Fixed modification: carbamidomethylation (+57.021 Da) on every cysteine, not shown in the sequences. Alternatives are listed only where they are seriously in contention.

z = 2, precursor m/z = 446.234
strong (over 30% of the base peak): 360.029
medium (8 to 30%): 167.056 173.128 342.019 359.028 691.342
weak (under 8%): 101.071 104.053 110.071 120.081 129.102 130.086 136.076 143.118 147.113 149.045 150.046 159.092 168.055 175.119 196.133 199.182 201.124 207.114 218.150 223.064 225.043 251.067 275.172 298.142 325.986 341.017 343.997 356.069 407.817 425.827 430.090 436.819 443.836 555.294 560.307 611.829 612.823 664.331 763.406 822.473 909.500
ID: SLMDGLGAK
Probability correct: 0.98
Share of listed intensity explained: 17%
Cleavages seen: 5 of 8
Observed mass: 890.453 Da
Fragment assignments:
m/z 104.053: imm. M
m/z 129.102: y1-H2O
m/z 130.086: y1-NH3
m/z 147.113: y1
m/z 173.128: a2
m/z 201.124: b2
m/z 218.150: y2
m/z 275.172: y3
m/z 560.307: y6
m/z 691.342: y7

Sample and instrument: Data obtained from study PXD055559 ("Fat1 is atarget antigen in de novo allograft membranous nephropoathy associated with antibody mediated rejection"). Sample species: Homo sapiens. The study searched for the target antigen of PLA2R-negative de novo membranous nephropathy in kidney allografts by laser microdissection of glomeruli and mass spectrometry. Glomeruli from de novo membranous nephropathy cases with concurrent antibody-mediated rejection were analysed. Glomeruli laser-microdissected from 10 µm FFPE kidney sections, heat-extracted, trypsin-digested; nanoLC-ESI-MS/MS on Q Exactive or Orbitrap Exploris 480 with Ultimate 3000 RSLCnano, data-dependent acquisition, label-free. Conditions of this sample: material: kidney allograft glomeruli (laser-microdissected, FFPE). Digestion protease: trypsin.